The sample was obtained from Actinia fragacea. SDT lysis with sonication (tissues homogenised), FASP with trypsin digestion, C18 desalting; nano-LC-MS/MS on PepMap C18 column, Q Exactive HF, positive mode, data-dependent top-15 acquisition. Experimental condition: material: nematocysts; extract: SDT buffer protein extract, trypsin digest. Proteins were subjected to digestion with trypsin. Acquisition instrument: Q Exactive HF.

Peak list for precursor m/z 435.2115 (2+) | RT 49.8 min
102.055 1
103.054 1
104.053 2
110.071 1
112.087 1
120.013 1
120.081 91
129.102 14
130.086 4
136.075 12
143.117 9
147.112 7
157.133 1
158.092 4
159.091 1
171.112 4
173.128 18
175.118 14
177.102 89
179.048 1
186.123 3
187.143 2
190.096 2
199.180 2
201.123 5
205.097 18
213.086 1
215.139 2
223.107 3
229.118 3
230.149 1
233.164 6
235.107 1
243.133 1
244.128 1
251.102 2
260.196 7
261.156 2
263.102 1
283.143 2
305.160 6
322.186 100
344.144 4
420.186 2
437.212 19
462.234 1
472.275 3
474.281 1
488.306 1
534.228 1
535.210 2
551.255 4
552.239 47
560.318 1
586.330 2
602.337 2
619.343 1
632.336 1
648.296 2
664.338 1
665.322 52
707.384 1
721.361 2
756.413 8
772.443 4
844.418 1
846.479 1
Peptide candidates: {"GFIDDFR": 0.99}
Bond coverage: 5 of 6
Marked peaks:
- 112.087: Imm-R-NH3
- 120.081: Imm-F
- 158.092: y(1)-NH3
- 175.118: y(1)
- 177.102: a(2)
- 201.123: int(ID-CO)
- 205.097: b(2)
- 229.118: int(ID)
- 235.107: int(DF-CO)
- 263.102: int(DF)
- 305.160: y(2)-NH3
- 322.186: y(2)
- 344.144: int(IDD)
- 420.186: y(3)-NH3
- 437.212: y(3)
- 534.228: y(4)-H2O
- 535.210: y(4)-NH3
- 552.239: y(4)
- 648.296: y(5)-NH3
- 665.322: y(5)